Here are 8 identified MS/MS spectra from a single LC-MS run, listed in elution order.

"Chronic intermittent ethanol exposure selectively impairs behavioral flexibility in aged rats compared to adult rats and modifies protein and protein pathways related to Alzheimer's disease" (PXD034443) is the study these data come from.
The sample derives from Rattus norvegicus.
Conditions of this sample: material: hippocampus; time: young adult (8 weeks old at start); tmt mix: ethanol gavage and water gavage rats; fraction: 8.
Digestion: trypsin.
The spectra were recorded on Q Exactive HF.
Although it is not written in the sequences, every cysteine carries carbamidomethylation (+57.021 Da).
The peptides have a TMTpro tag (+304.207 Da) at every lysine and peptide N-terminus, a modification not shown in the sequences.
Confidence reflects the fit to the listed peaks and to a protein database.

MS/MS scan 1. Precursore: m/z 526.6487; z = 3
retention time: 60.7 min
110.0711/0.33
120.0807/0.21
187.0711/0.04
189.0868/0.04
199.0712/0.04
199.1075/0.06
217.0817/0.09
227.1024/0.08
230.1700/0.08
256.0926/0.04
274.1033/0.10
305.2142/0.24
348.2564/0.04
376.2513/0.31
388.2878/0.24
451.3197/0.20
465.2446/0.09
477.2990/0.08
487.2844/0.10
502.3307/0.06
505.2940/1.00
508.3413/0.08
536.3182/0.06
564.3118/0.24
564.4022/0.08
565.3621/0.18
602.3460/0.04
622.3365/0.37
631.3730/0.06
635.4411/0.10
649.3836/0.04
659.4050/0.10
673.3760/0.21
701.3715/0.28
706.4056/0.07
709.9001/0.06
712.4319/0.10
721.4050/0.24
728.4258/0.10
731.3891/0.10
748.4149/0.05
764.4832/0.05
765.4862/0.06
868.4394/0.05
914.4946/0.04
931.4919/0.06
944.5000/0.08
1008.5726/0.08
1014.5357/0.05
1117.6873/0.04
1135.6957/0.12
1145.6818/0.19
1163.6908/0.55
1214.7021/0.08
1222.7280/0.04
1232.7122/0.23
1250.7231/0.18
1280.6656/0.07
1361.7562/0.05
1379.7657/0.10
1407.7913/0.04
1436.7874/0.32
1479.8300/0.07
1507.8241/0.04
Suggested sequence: CVHLEALK
Match probability: 99%
Not ruled out: n/a
Peak annotations:
110.0711/0.33 <imm H>
120.0807/0.21 <none>
187.0711/0.04 <none>
189.0868/0.04 <none>
199.0712/0.04 <none>
199.1075/0.06 <none>
217.0817/0.09 <none>
227.1024/0.08 <none>
230.1700/0.08 <none>
256.0926/0.04 <none>
274.1033/0.10 <none>
305.2142/0.24 <whole tag>
348.2564/0.04 <none>
376.2513/0.31 <none>
388.2878/0.24 <none>
451.3197/0.20 <y1>
465.2446/0.09 <b1>
477.2990/0.08 <none>
487.2844/0.10 <none>
502.3307/0.06 <none>
505.2940/1.00 <none>
508.3413/0.08 <none>
536.3182/0.06 <a2>
564.3118/0.24 <b2>
564.4022/0.08 <y2>
565.3621/0.18 <none>
602.3460/0.04 <none>
622.3365/0.37 <none>
631.3730/0.06 <none>
635.4411/0.10 <y3>
649.3836/0.04 <none>
659.4050/0.10 <none>
673.3760/0.21 <a3>
701.3715/0.28 <b3>
706.4056/0.07 <none>
709.9001/0.06 <none>
712.4319/0.10 <none>
721.4050/0.24 <none>
728.4258/0.10 <none>
731.3891/0.10 <none>
748.4149/0.05 <none>
764.4832/0.05 <y4>
765.4862/0.06 <none>
868.4394/0.05 <none>
914.4946/0.04 <none>
931.4919/0.06 <none>
944.5000/0.08 <none>
1008.5726/0.08 <none>
1014.5357/0.05 <b6>
1117.6873/0.04 <none>
1135.6957/0.12 <none>
1145.6818/0.19 <none>
1163.6908/0.55 <none>
1214.7021/0.08 <none>
1222.7280/0.04 <none>
1232.7122/0.23 <none>
1250.7231/0.18 <none>
1280.6656/0.07 <none>
1361.7562/0.05 <none>
1379.7657/0.10 <none>
1407.7913/0.04 <none>
1436.7874/0.32 <none>
1479.8300/0.07 <none>
1507.8241/0.04 <none>

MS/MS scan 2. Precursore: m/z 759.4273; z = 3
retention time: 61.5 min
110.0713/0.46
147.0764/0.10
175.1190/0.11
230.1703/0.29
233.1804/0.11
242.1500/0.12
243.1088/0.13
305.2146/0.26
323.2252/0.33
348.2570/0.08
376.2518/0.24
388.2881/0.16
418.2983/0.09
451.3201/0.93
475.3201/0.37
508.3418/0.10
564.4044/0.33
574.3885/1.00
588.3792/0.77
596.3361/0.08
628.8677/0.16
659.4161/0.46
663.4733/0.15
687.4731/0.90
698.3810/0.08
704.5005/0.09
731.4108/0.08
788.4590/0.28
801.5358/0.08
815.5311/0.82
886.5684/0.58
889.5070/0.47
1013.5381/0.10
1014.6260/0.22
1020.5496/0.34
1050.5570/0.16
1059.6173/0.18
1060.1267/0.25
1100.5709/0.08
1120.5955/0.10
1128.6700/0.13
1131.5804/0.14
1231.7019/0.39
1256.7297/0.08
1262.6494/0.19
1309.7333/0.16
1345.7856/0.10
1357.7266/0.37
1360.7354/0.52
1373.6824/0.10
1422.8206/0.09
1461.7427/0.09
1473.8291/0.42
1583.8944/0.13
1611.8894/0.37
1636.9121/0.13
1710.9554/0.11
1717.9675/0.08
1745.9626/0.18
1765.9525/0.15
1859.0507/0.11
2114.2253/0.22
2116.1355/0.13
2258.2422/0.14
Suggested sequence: AVVLQAQNQMTEAHK
Match probability: 99%
Not ruled out: n/a
Peak annotations:
110.0713/0.46 <imm H>
147.0764/0.10 <none>
175.1190/0.11 <none>
230.1703/0.29 <none>
233.1804/0.11 <none>
242.1500/0.12 <LQ internal>
243.1088/0.13 <QN internal>
305.2146/0.26 <whole tag>
323.2252/0.33 <none>
348.2570/0.08 <a1>
376.2518/0.24 <b1>
388.2881/0.16 <none>
418.2983/0.09 <none>
451.3201/0.93 <y1>
475.3201/0.37 <b2>
508.3418/0.10 <none>
564.4044/0.33 <none>
574.3885/1.00 <b3>
588.3792/0.77 <y2>
596.3361/0.08 <none>
628.8677/0.16 <none>
659.4161/0.46 <y3>
663.4733/0.15 <none>
687.4731/0.90 <b4>
698.3810/0.08 <none>
704.5005/0.09 <none>
731.4108/0.08 <none>
788.4590/0.28 <y4>
801.5358/0.08 <none>
815.5311/0.82 <b5>
886.5684/0.58 <b6>
889.5070/0.47 <y5>
1013.5381/0.10 <none>
1014.6260/0.22 <b7>
1020.5496/0.34 <y6>
1050.5570/0.16 <none>
1059.6173/0.18 <none>
1060.1267/0.25 <none>
1100.5709/0.08 <none>
1120.5955/0.10 <none>
1128.6700/0.13 <b8>
1131.5804/0.14 <y7-NH3>
1231.7019/0.39 <none>
1256.7297/0.08 <b9>
1262.6494/0.19 <y8>
1309.7333/0.16 <none>
1345.7856/0.10 <none>
1357.7266/0.37 <none>
1360.7354/0.52 <none>
1373.6824/0.10 <y9-NH3>
1422.8206/0.09 <none>
1461.7427/0.09 <y10>
1473.8291/0.42 <none>
1583.8944/0.13 <none>
1611.8894/0.37 <none>
1636.9121/0.13 <none>
1710.9554/0.11 <none>
1717.9675/0.08 <none>
1745.9626/0.18 <none>
1765.9525/0.15 <none>
1859.0507/0.11 <none>
2114.2253/0.22 <none>
2116.1355/0.13 <none>
2258.2422/0.14 <none>

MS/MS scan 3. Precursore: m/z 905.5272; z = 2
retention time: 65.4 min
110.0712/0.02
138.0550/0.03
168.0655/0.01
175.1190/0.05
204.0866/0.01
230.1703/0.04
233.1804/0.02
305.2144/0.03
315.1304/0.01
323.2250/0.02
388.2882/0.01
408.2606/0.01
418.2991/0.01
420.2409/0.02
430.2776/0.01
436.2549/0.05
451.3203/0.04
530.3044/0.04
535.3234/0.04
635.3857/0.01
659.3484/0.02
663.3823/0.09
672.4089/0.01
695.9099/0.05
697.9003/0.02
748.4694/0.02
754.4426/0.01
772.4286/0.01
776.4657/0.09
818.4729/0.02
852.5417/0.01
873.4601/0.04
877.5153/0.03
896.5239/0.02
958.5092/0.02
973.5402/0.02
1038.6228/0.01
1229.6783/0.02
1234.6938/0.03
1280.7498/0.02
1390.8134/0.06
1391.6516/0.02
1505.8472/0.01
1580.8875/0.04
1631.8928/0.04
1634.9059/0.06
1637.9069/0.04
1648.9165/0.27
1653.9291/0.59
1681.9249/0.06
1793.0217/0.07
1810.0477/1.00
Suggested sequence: DKWIENLQR
Match probability: 90%
Not ruled out: n/a
Peak annotations:
110.0712/0.02 <none>
138.0550/0.03 <none>
168.0655/0.01 <none>
175.1190/0.05 <y1>
204.0866/0.01 <none>
230.1703/0.04 <none>
233.1804/0.02 <none>
305.2144/0.03 <whole tag>
315.1304/0.01 <none>
323.2250/0.02 <none>
388.2882/0.01 <none>
408.2606/0.01 <none>
418.2991/0.01 <none>
420.2409/0.02 <b1>
430.2776/0.01 <none>
436.2549/0.05 <none>
451.3203/0.04 <none>
530.3044/0.04 <y4>
535.3234/0.04 <none>
635.3857/0.01 <none>
659.3484/0.02 <y5>
663.3823/0.09 <none>
672.4089/0.01 <none>
695.9099/0.05 <y8²⁺>
697.9003/0.02 <b6²⁺>
748.4694/0.02 <none>
754.4426/0.01 <b7²⁺>
772.4286/0.01 <y6>
776.4657/0.09 <none>
818.4729/0.02 <b8²⁺>
852.5417/0.01 <b2>
873.4601/0.04 <none>
877.5153/0.03 <none>
896.5239/0.02 <prec-H2O²⁺>
958.5092/0.02 <y7>
973.5402/0.02 <none>
1038.6228/0.01 <b3>
1229.6783/0.02 <none>
1234.6938/0.03 <none>
1280.7498/0.02 <b5>
1390.8134/0.06 <y8>
1391.6516/0.02 <none>
1505.8472/0.01 <none>
1580.8875/0.04 <none>
1631.8928/0.04 <none>
1634.9059/0.06 <none>
1637.9069/0.04 <none>
1648.9165/0.27 <none>
1653.9291/0.59 <none>
1681.9249/0.06 <none>
1793.0217/0.07 <none>
1810.0477/1.00 <prec>

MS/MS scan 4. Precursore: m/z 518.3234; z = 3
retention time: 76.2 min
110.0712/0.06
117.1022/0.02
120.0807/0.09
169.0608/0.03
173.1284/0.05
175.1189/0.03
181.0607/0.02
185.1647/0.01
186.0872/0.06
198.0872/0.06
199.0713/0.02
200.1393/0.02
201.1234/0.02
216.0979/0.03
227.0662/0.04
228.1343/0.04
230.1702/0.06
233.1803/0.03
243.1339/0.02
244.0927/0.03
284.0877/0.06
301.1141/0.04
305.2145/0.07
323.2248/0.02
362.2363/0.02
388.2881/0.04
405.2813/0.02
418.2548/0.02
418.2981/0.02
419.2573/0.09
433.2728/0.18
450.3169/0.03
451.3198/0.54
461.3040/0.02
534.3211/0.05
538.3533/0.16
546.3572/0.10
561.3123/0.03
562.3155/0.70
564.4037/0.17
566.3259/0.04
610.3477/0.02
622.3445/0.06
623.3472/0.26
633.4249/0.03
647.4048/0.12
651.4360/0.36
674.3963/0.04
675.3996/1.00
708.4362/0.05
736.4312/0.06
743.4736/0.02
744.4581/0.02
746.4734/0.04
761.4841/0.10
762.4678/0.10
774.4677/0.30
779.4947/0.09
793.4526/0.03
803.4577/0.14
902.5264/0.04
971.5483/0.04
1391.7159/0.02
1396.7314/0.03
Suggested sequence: GAELVQSLK
Match probability: 99%
Not ruled out: n/a
Peak annotations:
110.0712/0.06 <none>
117.1022/0.02 <none>
120.0807/0.09 <none>
169.0608/0.03 <none>
173.1284/0.05 <SL-CO internal>
175.1189/0.03 <none>
181.0607/0.02 <none>
185.1647/0.01 <none>
186.0872/0.06 <none>
198.0872/0.06 <QS-H2O internal>
199.0713/0.02 <none>
200.1393/0.02 <VQ-CO internal>
201.1234/0.02 <SL internal>
216.0979/0.03 <QS internal>
227.0662/0.04 <none>
228.1343/0.04 <VQ internal>
230.1702/0.06 <none>
233.1803/0.03 <none>
243.1339/0.02 <EL internal>
244.0927/0.03 <none>
284.0877/0.06 <none>
301.1141/0.04 <none>
305.2145/0.07 <whole tag>
323.2248/0.02 <none>
362.2363/0.02 <b1>
388.2881/0.04 <none>
405.2813/0.02 <a2>
418.2548/0.02 <none>
418.2981/0.02 <none>
419.2573/0.09 <none>
433.2728/0.18 <b2>
450.3169/0.03 <none>
451.3198/0.54 <y1>
461.3040/0.02 <none>
534.3211/0.05 <a3>
538.3533/0.16 <none>
546.3572/0.10 <none>
561.3123/0.03 <none>
562.3155/0.70 <b3>
564.4037/0.17 <y2>
566.3259/0.04 <none>
610.3477/0.02 <none>
622.3445/0.06 <none>
623.3472/0.26 <none>
633.4249/0.03 <y3-H2O>
647.4048/0.12 <a4>
651.4360/0.36 <y3>
674.3963/0.04 <none>
675.3996/1.00 <b4>
708.4362/0.05 <none>
736.4312/0.06 <none>
743.4736/0.02 <none>
744.4581/0.02 <none>
746.4734/0.04 <a5>
761.4841/0.10 <y4-H2O>
762.4678/0.10 <y4-NH3>
774.4677/0.30 <b5>
779.4947/0.09 <y4>
793.4526/0.03 <none>
803.4577/0.14 <none>
902.5264/0.04 <b6>
971.5483/0.04 <b7-H2O>
1391.7159/0.02 <none>
1396.7314/0.03 <none>

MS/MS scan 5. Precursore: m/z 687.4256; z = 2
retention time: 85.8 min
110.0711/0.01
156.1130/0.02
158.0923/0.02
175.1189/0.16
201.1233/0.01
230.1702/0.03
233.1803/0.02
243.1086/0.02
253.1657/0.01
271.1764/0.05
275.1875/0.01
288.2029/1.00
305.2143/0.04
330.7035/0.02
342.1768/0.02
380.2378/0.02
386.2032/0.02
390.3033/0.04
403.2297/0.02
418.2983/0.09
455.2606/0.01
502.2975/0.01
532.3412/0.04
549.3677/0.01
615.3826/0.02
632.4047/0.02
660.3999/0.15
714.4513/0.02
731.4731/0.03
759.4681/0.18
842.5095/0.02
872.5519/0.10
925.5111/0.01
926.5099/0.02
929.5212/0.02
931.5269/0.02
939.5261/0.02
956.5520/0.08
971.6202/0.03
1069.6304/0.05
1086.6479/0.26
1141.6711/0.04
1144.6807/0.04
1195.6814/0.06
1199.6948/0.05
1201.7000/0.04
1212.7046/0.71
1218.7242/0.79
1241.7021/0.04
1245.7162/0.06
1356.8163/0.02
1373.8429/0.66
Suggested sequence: LNQVIVDIR
Match probability: 99%
Not ruled out: n/a
Peak annotations:
110.0711/0.01 <none>
156.1130/0.02 <none>
158.0923/0.02 <y1-NH3>
175.1189/0.16 <y1>
201.1233/0.01 <none>
230.1702/0.03 <none>
233.1803/0.02 <none>
243.1086/0.02 <NQ internal>
253.1657/0.01 <none>
271.1764/0.05 <y2-NH3>
275.1875/0.01 <none>
288.2029/1.00 <y2>
305.2143/0.04 <whole tag>
330.7035/0.02 <none>
342.1768/0.02 <NQV internal>
380.2378/0.02 <none>
386.2032/0.02 <y3-NH3>
390.3033/0.04 <a1>
403.2297/0.02 <y3>
418.2983/0.09 <b1>
455.2606/0.01 <NQVI internal>
502.2975/0.01 <y4>
532.3412/0.04 <b2>
549.3677/0.01 <none>
615.3826/0.02 <y5>
632.4047/0.02 <a3>
660.3999/0.15 <b3>
714.4513/0.02 <y6>
731.4731/0.03 <a4>
759.4681/0.18 <b4>
842.5095/0.02 <y7>
872.5519/0.10 <b5>
925.5111/0.01 <none>
926.5099/0.02 <none>
929.5212/0.02 <none>
931.5269/0.02 <none>
939.5261/0.02 <y8-NH3>
956.5520/0.08 <y8>
971.6202/0.03 <b6>
1069.6304/0.05 <b7-NH3>
1086.6479/0.26 <b7>
1141.6711/0.04 <none>
1144.6807/0.04 <none>
1195.6814/0.06 <none>
1199.6948/0.05 <none>
1201.7000/0.04 <none>
1212.7046/0.71 <none>
1218.7242/0.79 <none>
1241.7021/0.04 <none>
1245.7162/0.06 <none>
1356.8163/0.02 <none>
1373.8429/0.66 <prec>

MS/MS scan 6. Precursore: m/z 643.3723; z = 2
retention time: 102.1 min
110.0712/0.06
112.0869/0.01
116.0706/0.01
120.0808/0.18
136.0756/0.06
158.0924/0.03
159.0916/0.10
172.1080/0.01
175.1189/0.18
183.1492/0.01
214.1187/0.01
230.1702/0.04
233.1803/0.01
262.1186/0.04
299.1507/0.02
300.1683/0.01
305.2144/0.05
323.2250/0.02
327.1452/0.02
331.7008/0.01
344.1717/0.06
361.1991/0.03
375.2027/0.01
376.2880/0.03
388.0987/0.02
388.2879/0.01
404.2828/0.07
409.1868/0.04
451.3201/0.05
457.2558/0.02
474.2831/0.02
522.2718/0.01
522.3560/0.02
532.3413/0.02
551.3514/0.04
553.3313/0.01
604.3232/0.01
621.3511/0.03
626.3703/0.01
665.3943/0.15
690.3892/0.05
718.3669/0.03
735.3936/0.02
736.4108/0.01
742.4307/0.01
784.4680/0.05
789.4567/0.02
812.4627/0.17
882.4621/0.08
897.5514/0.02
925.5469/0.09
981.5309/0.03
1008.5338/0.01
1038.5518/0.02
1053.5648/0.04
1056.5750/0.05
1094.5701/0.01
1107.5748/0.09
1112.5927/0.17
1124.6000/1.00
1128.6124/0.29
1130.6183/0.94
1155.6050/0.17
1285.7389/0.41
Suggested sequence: VFNFLWR
Match probability: 99%
Not ruled out: n/a
Peak annotations:
110.0712/0.06 <none>
112.0869/0.01 <imm R-NH3>
116.0706/0.01 <none>
120.0808/0.18 <imm F>
136.0756/0.06 <none>
158.0924/0.03 <y1-NH3>
159.0916/0.10 <imm W>
172.1080/0.01 <none>
175.1189/0.18 <y1>
183.1492/0.01 <none>
214.1187/0.01 <none>
230.1702/0.04 <none>
233.1803/0.01 <none>
262.1186/0.04 <none>
299.1507/0.02 <none>
300.1683/0.01 <none>
305.2144/0.05 <whole tag>
323.2250/0.02 <none>
327.1452/0.02 <none>
331.7008/0.01 <none>
344.1717/0.06 <y2-NH3>
361.1991/0.03 <y2>
375.2027/0.01 <NFL internal>
376.2880/0.03 <a1>
388.0987/0.02 <none>
388.2879/0.01 <none>
404.2828/0.07 <b1>
409.1868/0.04 <FNF internal>
451.3201/0.05 <none>
457.2558/0.02 <y3-NH3>
474.2831/0.02 <y3>
522.2718/0.01 <FNFL internal>
522.3560/0.02 <none>
532.3413/0.02 <none>
551.3514/0.04 <b2>
553.3313/0.01 <none>
604.3232/0.01 <y4-NH3>
621.3511/0.03 <y4>
626.3703/0.01 <none>
665.3943/0.15 <b3>
690.3892/0.05 <none>
718.3669/0.03 <y5-NH3>
735.3936/0.02 <y5>
736.4108/0.01 <none>
742.4307/0.01 <none>
784.4680/0.05 <a4>
789.4567/0.02 <none>
812.4627/0.17 <b4>
882.4621/0.08 <y6>
897.5514/0.02 <a5>
925.5469/0.09 <b5>
981.5309/0.03 <none>
1008.5338/0.01 <none>
1038.5518/0.02 <none>
1053.5648/0.04 <none>
1056.5750/0.05 <none>
1094.5701/0.01 <none>
1107.5748/0.09 <none>
1112.5927/0.17 <none>
1124.6000/1.00 <none>
1128.6124/0.29 <none>
1130.6183/0.94 <none>
1155.6050/0.17 <none>
1285.7389/0.41 <prec>

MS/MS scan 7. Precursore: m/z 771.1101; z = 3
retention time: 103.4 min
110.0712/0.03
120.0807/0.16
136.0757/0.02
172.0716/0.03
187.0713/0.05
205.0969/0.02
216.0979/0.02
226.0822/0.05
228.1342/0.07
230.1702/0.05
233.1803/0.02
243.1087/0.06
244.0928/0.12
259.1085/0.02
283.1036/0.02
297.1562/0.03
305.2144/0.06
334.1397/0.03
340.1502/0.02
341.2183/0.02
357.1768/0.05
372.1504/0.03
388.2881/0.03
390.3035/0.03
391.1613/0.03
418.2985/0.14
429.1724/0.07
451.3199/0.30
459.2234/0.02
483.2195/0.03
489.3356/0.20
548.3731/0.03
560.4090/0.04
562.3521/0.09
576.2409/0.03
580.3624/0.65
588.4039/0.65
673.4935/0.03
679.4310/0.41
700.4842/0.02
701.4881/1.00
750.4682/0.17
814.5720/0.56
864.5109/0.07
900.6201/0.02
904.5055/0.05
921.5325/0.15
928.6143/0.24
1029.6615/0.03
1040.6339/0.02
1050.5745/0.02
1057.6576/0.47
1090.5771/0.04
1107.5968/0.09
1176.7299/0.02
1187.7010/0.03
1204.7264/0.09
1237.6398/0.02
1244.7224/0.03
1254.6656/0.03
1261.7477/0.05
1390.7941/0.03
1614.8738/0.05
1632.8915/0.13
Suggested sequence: IAVILNEFGEGNAVEK
Match probability: 99%
Not ruled out: n/a
Peak annotations:
110.0712/0.03 <none>
120.0807/0.16 <imm F>
136.0757/0.02 <none>
172.0716/0.03 <GN internal>
187.0713/0.05 <GE internal>
205.0969/0.02 <FG internal>
216.0979/0.02 <NE-CO internal>
226.0822/0.05 <NE-H2O internal>
228.1342/0.07 <LN internal>
230.1702/0.05 <none>
233.1803/0.02 <none>
243.1087/0.06 <GNA internal>
244.0928/0.12 <NE internal>
259.1085/0.02 <none>
283.1036/0.02 <none>
297.1562/0.03 <none>
305.2144/0.06 <whole tag>
334.1397/0.03 <EFG internal>
340.1502/0.02 <none>
341.2183/0.02 <ILN internal>
357.1768/0.05 <LNE internal>
372.1504/0.03 <EGNA internal>
388.2881/0.03 <none>
390.3035/0.03 <a1>
391.1613/0.03 <NEF internal>
418.2985/0.14 <b1>
429.1724/0.07 <none>
451.3199/0.30 <y1>
459.2234/0.02 <none>
483.2195/0.03 <none>
489.3356/0.20 <b2>
548.3731/0.03 <none>
560.4090/0.04 <a3>
562.3521/0.09 <y2-H2O>
576.2409/0.03 <none>
580.3624/0.65 <y2>
588.4039/0.65 <b3>
673.4935/0.03 <a4>
679.4310/0.41 <y3>
700.4842/0.02 <none>
701.4881/1.00 <b4>
750.4682/0.17 <y4>
814.5720/0.56 <b5>
864.5109/0.07 <y5>
900.6201/0.02 <a6>
904.5055/0.05 <y6-NH3>
921.5325/0.15 <y6>
928.6143/0.24 <b6>
1029.6615/0.03 <a7>
1040.6339/0.02 <b7-NH3>
1050.5745/0.02 <y7>
1057.6576/0.47 <b7>
1090.5771/0.04 <y8-NH3>
1107.5968/0.09 <y8>
1176.7299/0.02 <a8>
1187.7010/0.03 <b8-NH3>
1204.7264/0.09 <b8>
1237.6398/0.02 <y9-NH3>
1244.7224/0.03 <b9-NH3>
1254.6656/0.03 <y9>
1261.7477/0.05 <b9>
1390.7941/0.03 <b10>
1614.8738/0.05 <b13-H2O>
1632.8915/0.13 <b13>

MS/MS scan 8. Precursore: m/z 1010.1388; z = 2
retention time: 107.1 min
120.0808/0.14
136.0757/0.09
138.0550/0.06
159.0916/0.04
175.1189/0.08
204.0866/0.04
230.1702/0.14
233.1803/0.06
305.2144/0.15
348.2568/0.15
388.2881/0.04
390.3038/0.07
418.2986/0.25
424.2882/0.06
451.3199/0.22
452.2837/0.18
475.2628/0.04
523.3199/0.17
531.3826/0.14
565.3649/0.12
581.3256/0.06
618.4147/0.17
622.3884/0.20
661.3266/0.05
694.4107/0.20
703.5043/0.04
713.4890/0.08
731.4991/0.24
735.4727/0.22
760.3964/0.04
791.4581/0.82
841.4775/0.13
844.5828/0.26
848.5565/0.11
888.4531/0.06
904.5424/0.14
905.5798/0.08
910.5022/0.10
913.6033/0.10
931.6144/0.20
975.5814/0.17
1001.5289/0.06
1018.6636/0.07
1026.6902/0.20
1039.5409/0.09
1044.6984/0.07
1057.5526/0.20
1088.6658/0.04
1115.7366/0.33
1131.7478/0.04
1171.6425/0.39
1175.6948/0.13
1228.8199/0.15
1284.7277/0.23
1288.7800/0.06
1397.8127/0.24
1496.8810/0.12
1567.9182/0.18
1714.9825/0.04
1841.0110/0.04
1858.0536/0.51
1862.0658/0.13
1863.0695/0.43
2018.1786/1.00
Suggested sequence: LLSLISIALPENK
Match probability: 99%
Not ruled out: n/a
Peak annotations:
120.0808/0.14 <none>
136.0757/0.09 <none>
138.0550/0.06 <none>
159.0916/0.04 <none>
175.1189/0.08 <none>
204.0866/0.04 <none>
230.1702/0.14 <none>
233.1803/0.06 <none>
305.2144/0.15 <whole tag>
348.2568/0.15 <none>
388.2881/0.04 <none>
390.3038/0.07 <a1>
418.2986/0.25 <b1>
424.2882/0.06 <none>
451.3199/0.22 <y1>
452.2837/0.18 <none>
475.2628/0.04 <none>
523.3199/0.17 <none>
531.3826/0.14 <b2>
565.3649/0.12 <y2>
581.3256/0.06 <none>
618.4147/0.17 <b3>
622.3884/0.20 <none>
661.3266/0.05 <none>
694.4107/0.20 <y3>
703.5043/0.04 <a4>
713.4890/0.08 <b4-H2O>
731.4991/0.24 <b4>
735.4727/0.22 <none>
760.3964/0.04 <none>
791.4581/0.82 <y4>
841.4775/0.13 <none>
844.5828/0.26 <b5>
848.5565/0.11 <none>
888.4531/0.06 <none>
904.5424/0.14 <y5>
905.5798/0.08 <none>
910.5022/0.10 <none>
913.6033/0.10 <b6-H2O>
931.6144/0.20 <b6>
975.5814/0.17 <y6>
1001.5289/0.06 <none>
1018.6636/0.07 <none>
1026.6902/0.20 <b7-H2O>
1039.5409/0.09 <none>
1044.6984/0.07 <b7>
1057.5526/0.20 <none>
1088.6658/0.04 <y7>
1115.7366/0.33 <b8>
1131.7478/0.04 <none>
1171.6425/0.39 <none>
1175.6948/0.13 <y8>
1228.8199/0.15 <b9>
1284.7277/0.23 <none>
1288.7800/0.06 <y9>
1397.8127/0.24 <none>
1496.8810/0.12 <none>
1567.9182/0.18 <none>
1714.9825/0.04 <none>
1841.0110/0.04 <none>
1858.0536/0.51 <none>
1862.0658/0.13 <none>
1863.0695/0.43 <none>
2018.1786/1.00 <none>